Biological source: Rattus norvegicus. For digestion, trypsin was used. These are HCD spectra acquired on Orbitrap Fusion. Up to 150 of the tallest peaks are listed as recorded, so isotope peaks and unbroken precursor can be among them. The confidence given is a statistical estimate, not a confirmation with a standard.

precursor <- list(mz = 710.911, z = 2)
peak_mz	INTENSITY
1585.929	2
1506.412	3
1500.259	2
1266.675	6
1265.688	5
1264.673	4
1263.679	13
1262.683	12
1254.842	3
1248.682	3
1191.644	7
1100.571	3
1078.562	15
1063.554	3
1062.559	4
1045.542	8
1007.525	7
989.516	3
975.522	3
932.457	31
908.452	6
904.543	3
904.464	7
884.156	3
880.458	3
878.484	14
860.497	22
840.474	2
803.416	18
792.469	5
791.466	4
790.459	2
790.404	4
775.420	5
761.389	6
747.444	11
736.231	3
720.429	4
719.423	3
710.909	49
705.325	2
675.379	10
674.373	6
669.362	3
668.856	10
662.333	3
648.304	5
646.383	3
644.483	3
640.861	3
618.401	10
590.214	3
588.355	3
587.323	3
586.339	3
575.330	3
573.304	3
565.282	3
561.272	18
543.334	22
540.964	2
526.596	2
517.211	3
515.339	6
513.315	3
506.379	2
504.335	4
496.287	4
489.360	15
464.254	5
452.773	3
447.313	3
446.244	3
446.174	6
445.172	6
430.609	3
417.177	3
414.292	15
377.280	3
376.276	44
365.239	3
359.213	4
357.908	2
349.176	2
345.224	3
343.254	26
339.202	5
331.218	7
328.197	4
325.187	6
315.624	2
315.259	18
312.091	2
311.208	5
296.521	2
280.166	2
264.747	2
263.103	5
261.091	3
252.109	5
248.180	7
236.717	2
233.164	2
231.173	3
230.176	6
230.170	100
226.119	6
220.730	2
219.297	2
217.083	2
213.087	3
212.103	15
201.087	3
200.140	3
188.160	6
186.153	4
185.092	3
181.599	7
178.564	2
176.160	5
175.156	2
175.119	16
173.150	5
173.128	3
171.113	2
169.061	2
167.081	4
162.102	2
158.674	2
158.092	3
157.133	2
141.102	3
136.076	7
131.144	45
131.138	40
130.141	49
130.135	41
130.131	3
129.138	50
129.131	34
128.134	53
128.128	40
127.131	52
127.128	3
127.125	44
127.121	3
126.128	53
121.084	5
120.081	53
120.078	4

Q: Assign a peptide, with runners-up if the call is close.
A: [TMT6plex]-LAEMEEIK[TMT6plex]
Posterior probability: 99%

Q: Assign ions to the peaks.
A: 376.276 y1, 489.360 y2, 618.401 y3, 747.444 y4, 878.484 y5, 1007.525 y6, 1078.562 y7, 343.254 b1, 414.292 b2, 543.334 b3, 674.373 b4, 803.416 b5, 932.457 b6, 1045.542 b7, 989.516 y6-H2O, 315.259 a1, 515.339 a3, 646.383 a4, 775.420 a5, 904.464 a6, 710.909 precursor^2, 230.170 whole tag, 126.128 tag reporter, 127.121 tag reporter, 127.125 tag reporter, 127.128 tag reporter, 127.131 tag reporter, 128.128 tag reporter, 128.134 tag reporter, 129.131 tag reporter, 129.138 tag reporter, 130.131 tag reporter, 130.135 tag reporter, 130.141 tag reporter, 131.138 tag reporter, 131.144 tag reporter, 231.173 whole tag isotope, 377.280 y1 isotope